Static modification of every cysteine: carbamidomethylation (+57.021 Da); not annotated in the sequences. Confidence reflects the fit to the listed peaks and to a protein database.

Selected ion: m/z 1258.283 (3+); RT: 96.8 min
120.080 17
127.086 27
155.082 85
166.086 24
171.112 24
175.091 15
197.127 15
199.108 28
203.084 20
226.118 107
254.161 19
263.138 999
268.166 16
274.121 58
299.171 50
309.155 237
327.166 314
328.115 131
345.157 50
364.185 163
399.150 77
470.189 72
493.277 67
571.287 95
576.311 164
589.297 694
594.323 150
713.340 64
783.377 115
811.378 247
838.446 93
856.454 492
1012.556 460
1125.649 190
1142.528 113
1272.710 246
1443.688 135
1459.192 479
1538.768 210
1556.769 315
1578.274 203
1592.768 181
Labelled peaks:
263.138,y2
589.297,y6
856.454,y9
1459.192,b27^2+
1012.556,y10
1556.769,b15
327.166,int PGAT
811.378,b8
1272.710,y12
1538.768,b15-18
1125.649,y11
1592.768,b30^2+
364.185,y3
1443.688,b14
328.115,int PDD
783.377,a8
1142.528,b11
226.118,int PGA
571.287,y6-18
838.446,y9-18
155.082,int PG
399.150,int PDDA
470.189,int PDDAA
493.277,int PGLPGA
713.340,b14-18^2+
274.121,b3
345.157,b4
199.108,int TP
127.086,int PG-28
166.086,y1
171.112,int GL
203.084,b2
254.161,int RP
120.080,imm(F)
268.166,int PGL
175.091,a2
Possible sequences:
  AMAALTDHPYASLTLPDDAASDCLFLRPGLPGATPF, highly likely, 90%
Modified residues: only the fixed ones
Monoisotopic mass: 3771.8277 Da
Share of listed intensity explained: 89%
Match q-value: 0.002
Protein's organism: Mus musculus
Specificity: one end was not made by the enzyme

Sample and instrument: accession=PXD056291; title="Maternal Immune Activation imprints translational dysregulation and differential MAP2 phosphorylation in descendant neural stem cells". Source species: Mus musculus. The sample: material: neural stem cell line from fetal forebrain. Proteins were proteolysed with trypsin. Recorded on Q Exactive.